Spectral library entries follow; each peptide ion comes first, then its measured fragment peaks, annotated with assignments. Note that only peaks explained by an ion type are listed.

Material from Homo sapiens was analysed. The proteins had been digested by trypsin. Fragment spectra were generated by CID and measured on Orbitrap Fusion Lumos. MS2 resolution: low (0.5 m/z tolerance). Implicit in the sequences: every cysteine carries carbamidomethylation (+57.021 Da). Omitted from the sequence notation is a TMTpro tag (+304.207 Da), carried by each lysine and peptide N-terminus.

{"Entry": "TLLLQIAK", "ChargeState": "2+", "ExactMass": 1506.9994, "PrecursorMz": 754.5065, "x": [406.25,451.28,519.23,522.31,632.25,635.36,727.50,745.61,763.30,873.66,876.51,986.56,987.65,989.58,1057.74,1102.62], "rel_int": [12.79,37.71,16.77,53.60,46.89,36.41,7.52,100.00,24.63,76.95,38.84,41.34,5.53,21.31,29.28,13.39], "ion": ["b1","y1","b2","y2","b3","y3","b4-H2O","prec-H2O 2+","y4","b5","y5","b6","b6 13C","y6","b7","y7"]}
Probability correct: 99%

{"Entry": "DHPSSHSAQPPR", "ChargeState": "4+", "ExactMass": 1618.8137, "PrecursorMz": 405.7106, "x": [272.11,279.23,355.33,369.20,396.84,420.21,483.38,497.25,498.20,532.27,539.24,557.12,558.16], "rel_int": [6.87,26.52,95.98,90.92,100.00,11.96,15.17,26.91,7.81,33.30,15.27,31.17,6.62], "ion": ["y2","b2 2+","y10 3+","y3","y7 2+","b1","b6 2+","y4","y4 13C","y10 2+","b2-H2O","b2","b2 13C"]}
Probability correct: 95%